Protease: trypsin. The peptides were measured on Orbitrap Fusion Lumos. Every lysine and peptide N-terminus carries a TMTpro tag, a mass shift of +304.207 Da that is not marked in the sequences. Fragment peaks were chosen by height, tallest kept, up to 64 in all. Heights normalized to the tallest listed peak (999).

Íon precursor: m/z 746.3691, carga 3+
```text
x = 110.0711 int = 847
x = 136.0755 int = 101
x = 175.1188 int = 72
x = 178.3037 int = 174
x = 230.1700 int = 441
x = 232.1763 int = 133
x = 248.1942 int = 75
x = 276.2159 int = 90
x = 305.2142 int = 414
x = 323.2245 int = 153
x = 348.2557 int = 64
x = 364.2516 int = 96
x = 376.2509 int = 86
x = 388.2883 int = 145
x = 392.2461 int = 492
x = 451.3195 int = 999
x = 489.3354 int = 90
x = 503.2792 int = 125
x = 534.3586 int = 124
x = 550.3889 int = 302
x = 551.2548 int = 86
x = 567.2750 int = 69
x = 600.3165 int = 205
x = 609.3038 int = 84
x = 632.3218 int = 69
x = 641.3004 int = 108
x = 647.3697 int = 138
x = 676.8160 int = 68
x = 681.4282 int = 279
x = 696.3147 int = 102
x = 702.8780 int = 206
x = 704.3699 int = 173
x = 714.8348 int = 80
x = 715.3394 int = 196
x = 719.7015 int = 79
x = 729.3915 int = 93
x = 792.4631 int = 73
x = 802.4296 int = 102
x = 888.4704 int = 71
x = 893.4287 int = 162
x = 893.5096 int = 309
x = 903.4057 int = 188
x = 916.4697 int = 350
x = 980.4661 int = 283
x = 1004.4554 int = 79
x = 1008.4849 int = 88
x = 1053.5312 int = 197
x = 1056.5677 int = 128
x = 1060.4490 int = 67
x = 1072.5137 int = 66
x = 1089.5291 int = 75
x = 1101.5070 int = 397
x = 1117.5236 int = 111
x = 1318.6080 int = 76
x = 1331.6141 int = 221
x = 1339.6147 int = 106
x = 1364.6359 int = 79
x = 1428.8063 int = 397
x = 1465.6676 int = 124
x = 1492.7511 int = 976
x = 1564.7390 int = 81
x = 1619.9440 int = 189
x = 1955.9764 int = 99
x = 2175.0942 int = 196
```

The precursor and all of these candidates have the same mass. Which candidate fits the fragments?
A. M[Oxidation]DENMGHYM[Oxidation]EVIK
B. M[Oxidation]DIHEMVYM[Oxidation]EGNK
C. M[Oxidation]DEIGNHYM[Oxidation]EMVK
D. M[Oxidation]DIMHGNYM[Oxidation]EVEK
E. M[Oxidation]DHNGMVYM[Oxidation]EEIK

Option C.

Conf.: 99%
Peak identities: immonium H at 110.07, immonium Y at 136.08, whole tag at 305.21, y1 at 451.32, b2-CH4SO at 503.28, y2 at 550.39, b2 at 567.28, b3-CH4SO at 632.32, y3 at 681.43, b3 at 696.31, y4-H2O at 792.46, b5-CH4SO at 802.43, y12²⁺ at 893.43, y5-CH4SO at 893.51, b6-CH4SO at 916.47, b6 at 980.47, b7-CH4SO at 1053.53, y6-CH4SO at 1056.57, a7 at 1089.53, b7 at 1117.52